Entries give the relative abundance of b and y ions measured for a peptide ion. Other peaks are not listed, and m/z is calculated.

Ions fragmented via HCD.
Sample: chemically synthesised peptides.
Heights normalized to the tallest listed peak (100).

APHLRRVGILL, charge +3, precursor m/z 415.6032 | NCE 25
132.102 26 y1+
169.097 2 b2+
245.186 5 y2+
444.270 4 b8++
470.327 3 y8++
500.812 77 b9++
538.856 27 y9++
557.354 100 b10++
587.383 35 y10++

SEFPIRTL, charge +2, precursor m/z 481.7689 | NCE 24
132.102 2 y1+
217.082 58 b2+
300.197 18 y5++
364.150 17 b3+
373.732 57 y6++
389.251 3 y3+
416.222 1 b7++
502.335 6 y4+
599.388 100 y5+
730.388 1 b6+
746.456 44 y6+
831.436 3 b7+

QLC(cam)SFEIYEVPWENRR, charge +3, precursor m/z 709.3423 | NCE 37
175.119 100 y1+
242.150 33 b2+
402.181 5 b3+
429.222 50 y6++
445.263 12 y3+
478.757 41 y7++
543.278 17 y8++
624.810 30 y9++
681.352 49 y10++
745.873 43 y11++
760.385 5 y5+
819.407 28 y12++
857.438 37 y6+
862.923 37 y13++
942.939 60 y14++
956.506 9 y7+
1248.612 9 y9+

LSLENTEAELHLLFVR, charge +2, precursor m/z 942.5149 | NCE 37
175.119 59 y1+
201.123 73 b2+
274.187 20 y2+
314.207 8 b3+
421.256 54 y3+
443.250 9 b4+
534.340 55 y4+
549.327 3 y9++
647.424 57 y5+
664.372 4 y11++
721.394 3 y12++
784.483 88 y6+
787.383 3 b7+
897.567 73 y7+
1026.609 58 y8+
1097.647 100 y9+
1226.689 75 y10+
1237.606 7 b11+
1327.737 52 y11+
1441.780 48 y12+
1570.822 21 y13+
1683.906 4 y14+

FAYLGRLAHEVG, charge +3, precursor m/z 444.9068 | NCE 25
175.108 5 y2+
219.113 22 b2+
304.150 2 y3+
382.176 2 b3+
419.730 7 y8++
441.209 4 y4+
476.272 17 y9++
515.285 8 b9++
557.804 100 y10++
579.806 11 b10++
593.322 65 y11++
838.453 5 y8+
892.504 2 b8+
951.537 2 y9+

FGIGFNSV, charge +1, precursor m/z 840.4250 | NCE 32
118.086 1 y1+
205.097 100 b2+
205.118 26 y2+
318.181 35 b3+
375.203 91 b4+
466.230 17 y4+
522.271 30 b5+
523.251 26 y5+
636.314 39 b6+
693.357 8 y7+
723.346 18 b7+

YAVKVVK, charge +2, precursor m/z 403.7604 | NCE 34
147.113 71 y1+
235.108 66 b2+
246.181 48 y2+
286.710 8 y5++
322.229 21 y6++
334.176 11 b3+
345.250 53 y3+
462.271 8 b4+
473.345 56 y4+
561.340 24 b5+
572.413 82 y5+
643.450 100 y6+
660.408 9 b6+

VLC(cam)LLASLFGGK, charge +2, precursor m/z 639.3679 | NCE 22
147.113 1 y1+
204.134 3 y2+
213.160 39 b2+
261.156 14 y3+
373.190 55 b3+
408.224 14 y4+
486.274 28 b4+
521.308 9 y5+
533.292 100 y10++
589.834 19 y11++
599.359 25 b5+
608.340 34 y6+
670.396 13 b6+
679.377 68 y7+
757.428 2 b7+
792.461 50 y8+
870.512 2 b8+
905.545 33 y9+
1017.580 2 b9+
1065.576 49 y10+
1178.660 2 y11+

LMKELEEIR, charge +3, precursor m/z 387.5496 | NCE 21
175.119 7 y1+
245.132 3 b2+
288.203 13 y2+
372.702 4 b6++
417.246 19 y3+
458.759 46 y7++
502.269 4 b4+
524.279 100 y8++
546.288 11 y4+
615.353 2 b5+
659.372 8 y5+
788.415 20 y6+
916.510 2 y7+

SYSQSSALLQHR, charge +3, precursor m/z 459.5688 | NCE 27
175.119 8 y1+
251.103 24 b2+
277.164 4 y4++
312.178 14 y2+
333.706 3 y5++
338.135 2 b3+
369.224 4 y6++
412.741 6 y7++
440.236 25 y3+
456.257 25 y8++
520.286 9 y9++
553.320 31 y4+
563.802 100 y10++
645.333 5 y11++
666.405 18 y5+
737.442 13 y6+
824.474 14 y7+
911.506 43 y8+

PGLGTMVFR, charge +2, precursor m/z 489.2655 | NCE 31
155.081 60 b2+
175.119 8 y1+
268.166 15 b3+
322.187 5 y2+
325.187 5 b4+
421.256 7 y3+
552.296 18 y4+
653.344 17 y5+
710.365 82 y6+
823.449 43 y7+
880.471 100 y8+

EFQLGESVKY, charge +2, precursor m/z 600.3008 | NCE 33
182.081 34 y1+
277.118 9 b2+
310.176 78 y2+
405.177 23 b3+
409.245 9 y3+
496.277 30 y4+
518.261 3 b4+
535.779 3 y9++
575.282 3 b5+
625.319 20 y5+
682.341 100 y6+
795.425 68 y7+
923.483 27 y8+
1018.520 5 b9+

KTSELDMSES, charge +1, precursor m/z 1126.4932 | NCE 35
230.150 19 b2+
235.092 3 y2+
317.182 10 b3+
322.124 4 y3+
446.225 32 b4+
453.165 4 y4+
559.309 56 b5+
568.192 3 y5+
674.336 100 b6+
681.276 3 y6+
805.376 38 b7+
892.408 23 b8+
897.351 2 y8+
1021.451 18 b9+

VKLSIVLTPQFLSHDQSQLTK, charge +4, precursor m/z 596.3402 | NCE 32
147.113 12 y1+
228.171 4 b2+
248.160 17 y2+
341.255 3 b3+
361.245 6 y3+
427.789 3 b8++
428.287 5 b4+
478.743 5 y8++
510.263 79 y13+++
522.259 7 y9++
541.371 15 b5+
543.946 8 y14+++
576.335 5 y5+
578.801 7 y10++
640.439 32 b6+
652.336 32 y11++
704.394 8 y6+
716.365 14 y12++
753.523 20 b7+
764.891 100 y13++
815.415 22 y14++
819.421 14 y7+
854.571 7 b8+
871.957 5 y15++
956.480 10 y8+
1043.512 17 y9+
1156.596 9 y10+
1303.664 10 y11+